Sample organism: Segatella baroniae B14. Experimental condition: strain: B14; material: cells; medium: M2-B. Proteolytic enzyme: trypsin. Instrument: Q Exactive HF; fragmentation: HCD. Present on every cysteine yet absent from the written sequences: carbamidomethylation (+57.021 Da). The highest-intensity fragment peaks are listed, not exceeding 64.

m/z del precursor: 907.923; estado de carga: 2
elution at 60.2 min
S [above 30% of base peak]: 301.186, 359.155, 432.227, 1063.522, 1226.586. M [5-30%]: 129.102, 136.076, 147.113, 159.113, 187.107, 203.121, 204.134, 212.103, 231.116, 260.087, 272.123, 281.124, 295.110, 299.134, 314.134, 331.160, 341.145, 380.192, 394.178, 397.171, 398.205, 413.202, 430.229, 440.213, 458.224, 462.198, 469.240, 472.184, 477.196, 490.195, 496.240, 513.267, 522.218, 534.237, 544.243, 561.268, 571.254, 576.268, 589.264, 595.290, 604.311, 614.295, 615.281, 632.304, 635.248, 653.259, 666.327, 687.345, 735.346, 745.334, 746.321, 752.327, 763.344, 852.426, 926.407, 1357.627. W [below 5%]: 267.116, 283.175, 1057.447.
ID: VSGDVMYPNSVAYMPGK
Confidence in the match: secure, 99%
Formula: C80H123N19O25S2 | Share of listed intensity explained: 73% | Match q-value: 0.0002 | Protein match: Putative polysaccharide biosynthesis protein (PBR_2418, D8DUL9) | Taxon: Segatella baroniae | Measured neutral mass: 1813.831 Da | Residues the ladder does not order: V1-S2, G3-D4, P8-N9, S10-V11
Fragment ions:
| m/z | ion |
|---|---|
| 129.102 | y(1)-H2O |
| 136.076 | imm Y |
| 147.113 | y(1) |
| 159.113 | a(2) |
| 187.107 | b(2) |
| 203.121 | internal VM-CO |
| 204.134 | y(2) |
| 212.103 | internal PN |
| 231.116 | internal VM |
| 260.087 | internal SGD |
| 267.116 | internal MY-CO |
| 272.123 | internal GDV |
| 281.124 | internal PNS-H2O |
| 283.175 | y(3)-H2O |
| 295.110 | internal MY |
| 299.134 | internal PNS |
| 301.186 | y(3) |
| 331.160 | a(4) |
| 341.145 | b(4)-H2O |
| 359.155 | b(4) |
| 394.178 | internal VMY |
| 398.205 | internal PNSV |
| 430.229 | a(5) |
| 432.227 | y(4) |
| 440.213 | b(5)-H2O |
| 458.224 | b(5) |
| 462.198 | internal YPNS |
| 469.240 | internal PNSVA |
| 561.268 | a(6) |
| 571.254 | b(6)-H2O |
| 589.264 | b(6) |
| 595.290 | y(5) |
| 632.304 | internal PNSVAY |
| 666.327 | y(6) |
| 752.327 | b(7) |
| 852.426 | y(8) |
| 1063.522 | y(10) |
| 1226.586 | y(11) |
| 1357.627 | y(12) |